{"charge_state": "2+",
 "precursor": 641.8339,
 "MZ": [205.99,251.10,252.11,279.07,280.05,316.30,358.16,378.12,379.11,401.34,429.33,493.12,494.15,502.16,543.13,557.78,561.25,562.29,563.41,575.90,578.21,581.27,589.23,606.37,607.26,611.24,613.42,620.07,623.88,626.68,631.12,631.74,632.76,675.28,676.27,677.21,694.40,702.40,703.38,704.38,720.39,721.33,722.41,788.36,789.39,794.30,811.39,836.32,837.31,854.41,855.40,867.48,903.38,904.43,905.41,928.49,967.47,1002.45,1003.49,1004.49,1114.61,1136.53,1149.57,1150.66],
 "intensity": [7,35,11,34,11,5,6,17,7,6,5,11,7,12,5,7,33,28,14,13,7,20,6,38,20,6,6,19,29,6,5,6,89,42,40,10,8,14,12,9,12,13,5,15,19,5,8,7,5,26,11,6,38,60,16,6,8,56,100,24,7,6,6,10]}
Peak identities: 316.30 b3+, 401.34 a4+, 429.33 b4+, 557.78 y9++, 581.27 y5+, 589.23 b5+, 606.37 y10++, 632.76 precursor-H2O++, 694.40 y6+, 702.40 b6+, 836.32 y7-H2O+, 854.41 y7+, 855.40 y7+ M+1, 928.49 b8+, 967.47 y8+, 1114.61 y9+, 1136.53 b10+
Peptide: APFLC[+57.0215]LPEAHK
Match probability: 0.99
Other possibilities: -
Elemental formula: C59H91N15O15S | Error: -0.6 ppm | Share of listed intensity explained: 24% | Protein: Endoglin (Eng, Q63961) | Residues: 180-190 | Neutral mass: 1281.653 Da | Order not fixed by the main ion series: P7-E8, A9-H10

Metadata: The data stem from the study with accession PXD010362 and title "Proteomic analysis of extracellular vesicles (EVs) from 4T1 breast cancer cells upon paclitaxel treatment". Sample from Mus musculus. Sample details: strain: 4T1; material: extracellular vesicles; treatment: paclitaxel; time: 72 h; medium: EV-depleted medium with 5% FBS. Spectra were acquired on LTQ Orbitrap Elite. Fragment masses are of low resolution, good to about 0.5 m/z.